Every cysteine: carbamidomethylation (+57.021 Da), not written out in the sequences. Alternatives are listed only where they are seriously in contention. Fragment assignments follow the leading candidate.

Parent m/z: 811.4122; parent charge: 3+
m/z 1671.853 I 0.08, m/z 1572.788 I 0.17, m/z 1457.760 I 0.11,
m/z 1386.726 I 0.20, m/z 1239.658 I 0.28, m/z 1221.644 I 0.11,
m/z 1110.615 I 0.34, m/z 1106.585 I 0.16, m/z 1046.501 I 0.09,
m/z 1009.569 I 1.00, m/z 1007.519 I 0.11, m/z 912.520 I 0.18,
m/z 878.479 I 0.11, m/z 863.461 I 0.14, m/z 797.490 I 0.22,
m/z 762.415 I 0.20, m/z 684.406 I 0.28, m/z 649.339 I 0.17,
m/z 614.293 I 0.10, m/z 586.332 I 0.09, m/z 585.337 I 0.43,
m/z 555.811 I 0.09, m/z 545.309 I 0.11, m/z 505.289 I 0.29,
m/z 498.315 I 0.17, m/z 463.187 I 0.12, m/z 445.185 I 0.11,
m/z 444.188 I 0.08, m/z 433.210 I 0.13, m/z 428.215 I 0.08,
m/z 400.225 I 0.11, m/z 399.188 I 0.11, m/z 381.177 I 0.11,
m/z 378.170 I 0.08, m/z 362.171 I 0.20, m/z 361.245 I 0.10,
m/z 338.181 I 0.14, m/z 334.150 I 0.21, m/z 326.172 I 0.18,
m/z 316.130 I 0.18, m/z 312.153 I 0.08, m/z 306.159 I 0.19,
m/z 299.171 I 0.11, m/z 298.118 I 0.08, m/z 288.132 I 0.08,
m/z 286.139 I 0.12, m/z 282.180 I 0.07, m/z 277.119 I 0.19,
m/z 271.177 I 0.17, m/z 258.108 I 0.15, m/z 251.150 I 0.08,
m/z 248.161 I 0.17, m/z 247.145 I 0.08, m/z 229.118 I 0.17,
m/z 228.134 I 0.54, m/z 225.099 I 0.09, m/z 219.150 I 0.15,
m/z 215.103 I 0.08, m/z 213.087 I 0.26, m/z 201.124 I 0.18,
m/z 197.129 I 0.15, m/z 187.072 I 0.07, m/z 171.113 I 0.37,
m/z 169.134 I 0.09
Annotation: 171.113: b2; 187.072: internal-DA; 201.124: internal-DI-CO; 213.087: internal-PD; 215.103: internal-VD; 219.150: internal-FV-CO; 225.099: internal-SH; 228.134: b3; 229.118: internal-DI; 247.145: internal-FV; 248.161: y2; 251.150: internal-HI; 258.108: internal-GAE; 271.177: a4; 277.119: internal-FE; 286.139: internal-VDA; 288.132: internal-EW-CO; 298.118: internal-EW-H2O; 299.171: b4; 316.130: internal-EW; 326.172: internal-PDI; 338.181: internal-SHI; 361.245: y3; 362.171: internal-FVD; 428.215: b5; 433.210: internal-FVDA; 444.188: internal-GAEW; 505.289: y9 2+; 555.811: y10 2+; 585.337: y5; 614.293: b6; 684.406: y6; 797.490: y7; 912.520: y8; 1009.569: y9; 1046.501: b10; 1110.615: y10; 1221.644: y11-H2O; 1239.658: y11; 1386.726: y12; 1457.760: y13; 1572.788: y14; 1671.853: y15
Peptide candidates:
- GLGAEWFVDAFETPDIVSHITK (0.99)
PTMs: none
Chemical formula: C113H166N26O34
Error: +3.6 ppm
Matched intensity: 75%
Bonds covered: 18 of 21
Source protein: Alcohol dehydrogenase 1 (adh-1, Q17334)
Taxon: Caenorhabditis elegans
Precursor neutral mass: 2431.215 Da
Order not shown by the fragments: G1-L2, S18-H19, T21-K22

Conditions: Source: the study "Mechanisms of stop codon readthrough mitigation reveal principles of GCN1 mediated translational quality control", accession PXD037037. Species listed for the study: Caenorhabditis elegans and Homo sapiens. Cleaved with trypsin. Run on Q Exactive HF, fragmented with HCD.